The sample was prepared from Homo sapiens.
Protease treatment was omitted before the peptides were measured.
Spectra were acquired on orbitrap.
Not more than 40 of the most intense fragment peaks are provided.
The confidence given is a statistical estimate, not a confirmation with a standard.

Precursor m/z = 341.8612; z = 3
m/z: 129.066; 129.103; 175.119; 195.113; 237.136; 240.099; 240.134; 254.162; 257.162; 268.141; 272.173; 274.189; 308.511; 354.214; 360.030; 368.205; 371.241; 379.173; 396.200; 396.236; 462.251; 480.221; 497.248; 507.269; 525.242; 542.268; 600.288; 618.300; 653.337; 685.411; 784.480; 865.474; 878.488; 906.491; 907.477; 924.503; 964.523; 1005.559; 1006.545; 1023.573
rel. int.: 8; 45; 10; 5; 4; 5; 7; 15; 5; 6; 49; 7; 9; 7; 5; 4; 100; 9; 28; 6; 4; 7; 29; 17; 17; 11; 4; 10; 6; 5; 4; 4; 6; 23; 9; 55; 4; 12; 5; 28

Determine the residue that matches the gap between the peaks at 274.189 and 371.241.
The interval measures 97.052 and matches proline (P), residue mass 97.053.

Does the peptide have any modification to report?
Yes, the peptide carries cyclisation to pyroglutamate on the N-terminus.

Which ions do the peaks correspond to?
* 274.189 = y2
* 371.241 = y3
* 784.480 = y6
* 240.099 = b2
* 396.200 = b3
* 525.242 = b4
* 653.337 = b5
* 906.491 = b7
* 257.162 = y2-NH3
* 354.214 = y3-NH3
* 379.173 = b3-NH3
* 368.205 = a3
* 497.248 = a4
* 1023.573 = precursor

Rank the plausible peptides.
[Gln->pyro-Glu]-QQREKPRV (prob. 0.99)

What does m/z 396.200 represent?
The identity of the m/z 396.200 peak is b3: the first 3 residues (QQR), charge 1+.

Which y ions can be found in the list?
y2, y3 and y6.